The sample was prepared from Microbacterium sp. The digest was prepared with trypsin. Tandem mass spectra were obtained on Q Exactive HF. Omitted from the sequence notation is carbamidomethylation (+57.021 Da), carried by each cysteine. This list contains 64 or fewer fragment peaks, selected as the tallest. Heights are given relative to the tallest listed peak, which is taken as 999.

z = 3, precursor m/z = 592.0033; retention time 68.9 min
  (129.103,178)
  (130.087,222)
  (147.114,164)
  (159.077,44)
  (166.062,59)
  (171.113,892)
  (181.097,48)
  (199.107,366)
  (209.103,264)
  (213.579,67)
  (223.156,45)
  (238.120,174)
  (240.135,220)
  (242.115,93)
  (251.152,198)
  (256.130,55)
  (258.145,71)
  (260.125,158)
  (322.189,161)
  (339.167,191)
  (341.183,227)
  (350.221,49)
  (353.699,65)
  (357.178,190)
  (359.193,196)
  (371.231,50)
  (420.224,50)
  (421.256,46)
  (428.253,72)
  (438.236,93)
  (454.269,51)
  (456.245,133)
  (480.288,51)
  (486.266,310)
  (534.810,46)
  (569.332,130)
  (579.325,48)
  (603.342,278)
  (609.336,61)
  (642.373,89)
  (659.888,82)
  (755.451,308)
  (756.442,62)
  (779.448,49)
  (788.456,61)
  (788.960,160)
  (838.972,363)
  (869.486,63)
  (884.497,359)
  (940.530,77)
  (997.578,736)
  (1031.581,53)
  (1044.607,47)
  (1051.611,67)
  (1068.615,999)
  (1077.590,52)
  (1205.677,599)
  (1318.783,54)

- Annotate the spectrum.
  129.103: y1-H2O | 130.087: y1-NH3 | 147.114: y1 | 159.077: int TG | 171.113: a2 | 181.097: b2-H2O | 199.107: b2 | 209.103: int HA | 223.156: int IH-CO | 238.120: b3-H2O | 242.115: int TGT-H2O | 251.152: int IH | 256.130: b3 | 258.145: y3-NH3 | 260.125: int TGT | 322.189: int IHA | 339.167: b4-H2O | 350.221: int VIH | 353.699: b7++ | 357.178: b4 | 359.193: int TGTV | 371.231: int GTVI | 421.256: int VIHA | 428.253: a5 | 438.236: b5-H2O | 456.245: b5 | 486.266: y6 | 534.810: y11++ | 569.332: b6 | 603.342: y12++ | 642.373: y7 | 659.888: y13++ | 755.451: y8 | 779.448: y16-H2O++ | 788.456: y16++ | 838.972: y17++ | 884.497: y9 | 997.578: y10 | 1068.615: y11 | 1205.677: y12 | 1318.783: y13

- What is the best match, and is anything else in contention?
  PTGTVIHAIELRPGGGAK
How sure: high
Other contenders: none close

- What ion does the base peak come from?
  The peak at m/z 1068.615 is the ion y11, which here means the last 11 residues (AIELRPGGGAK), charge 1+.

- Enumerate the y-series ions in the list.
  y1, y6, y7, y8, y9, y10, y11, y12, y13, y16 and y17.

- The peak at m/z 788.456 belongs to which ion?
  The peak at m/z 788.456 comes from y16++, that is, the last 16 residues (GTVIHAIELRPGGGAK), charge 2+.

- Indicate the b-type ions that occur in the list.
  b2, b3, b4, b5, b6 and b7.